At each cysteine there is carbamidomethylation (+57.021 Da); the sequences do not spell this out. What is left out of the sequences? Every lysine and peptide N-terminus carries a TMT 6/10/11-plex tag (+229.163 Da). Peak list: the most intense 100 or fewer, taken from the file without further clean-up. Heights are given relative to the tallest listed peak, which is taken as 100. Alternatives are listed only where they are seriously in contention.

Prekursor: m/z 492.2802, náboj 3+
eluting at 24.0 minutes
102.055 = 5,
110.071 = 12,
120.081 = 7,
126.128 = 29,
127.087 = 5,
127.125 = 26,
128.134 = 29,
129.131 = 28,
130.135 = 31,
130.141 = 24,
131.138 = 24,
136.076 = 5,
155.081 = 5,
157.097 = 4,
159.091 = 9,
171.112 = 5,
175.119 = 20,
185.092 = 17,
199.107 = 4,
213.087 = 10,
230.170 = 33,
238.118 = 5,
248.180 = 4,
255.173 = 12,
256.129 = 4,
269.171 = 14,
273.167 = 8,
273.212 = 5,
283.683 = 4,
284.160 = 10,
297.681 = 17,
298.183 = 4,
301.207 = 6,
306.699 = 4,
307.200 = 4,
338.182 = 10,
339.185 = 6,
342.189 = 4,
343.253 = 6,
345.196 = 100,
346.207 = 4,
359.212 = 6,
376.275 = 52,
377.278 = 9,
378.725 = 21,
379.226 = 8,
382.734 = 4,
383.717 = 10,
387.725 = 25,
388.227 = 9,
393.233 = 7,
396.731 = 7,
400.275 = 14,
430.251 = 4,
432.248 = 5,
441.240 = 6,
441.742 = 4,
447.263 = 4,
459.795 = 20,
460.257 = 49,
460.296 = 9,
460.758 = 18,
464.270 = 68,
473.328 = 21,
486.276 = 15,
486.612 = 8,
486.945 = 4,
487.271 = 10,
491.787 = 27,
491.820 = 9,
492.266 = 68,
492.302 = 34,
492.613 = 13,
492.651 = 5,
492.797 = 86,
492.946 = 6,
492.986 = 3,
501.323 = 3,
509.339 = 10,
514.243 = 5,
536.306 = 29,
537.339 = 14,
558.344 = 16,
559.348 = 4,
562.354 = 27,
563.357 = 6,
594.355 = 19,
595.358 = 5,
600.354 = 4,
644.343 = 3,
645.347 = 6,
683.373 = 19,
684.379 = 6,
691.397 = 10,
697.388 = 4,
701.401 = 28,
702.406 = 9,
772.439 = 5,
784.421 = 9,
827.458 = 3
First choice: IGHGPTFCK
Reliability: 0.99
Theoretical neutral mass: 1473.8168 Da; Precursor mass error: +1.3 ppm; Explained intensity: 38%; Bonds covered: 8 of 8; Precursor neutral mass: 1473.819 Da; Residues whose order the peaks leave open: none
Labelled peaks: 376.275 (y1), 230.170 (tag ion), 130.135 (tag reporter), 128.134 (tag reporter), 536.306 (y2), 126.128 (tag reporter), 129.131 (tag reporter), 127.125 (tag reporter), 387.725 (b6-H2O++), 130.141 (tag reporter), 131.138 (tag reporter), 683.373 (y3), 594.355 (b4), 297.681 (b4++), 486.276 (parent-H2O+++), 537.339 (b3), 400.275 (b2), 269.171 (b3++), 110.071 (imm H), 509.339 (a3), 388.227 (b6-H2O++ 13C), 784.421 (y4), 377.278 (y1 13C), 486.612 (parent-H2O+++ 13C), 120.081 (imm F), 396.731 (b6++), 684.379 (y3 13C), 343.253 (b1), 441.240 (y5++), 595.358 (b4 13C), 238.118 (int. GPT-H2O), 256.129 (int. GPT), 342.189 (y3++), 486.945 (parent-H2O+++ 13C2), 298.183 (b4++ 13C), 346.207 (b5++), 441.742 (y5++ 13C)

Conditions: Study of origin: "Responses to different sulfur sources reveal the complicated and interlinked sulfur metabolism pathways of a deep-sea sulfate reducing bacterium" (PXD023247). The sample comes from Oceanidesulfovibrio marinus. The protease used was trypsin. Instrument: Q Exactive Plus; fragmentation: HCD.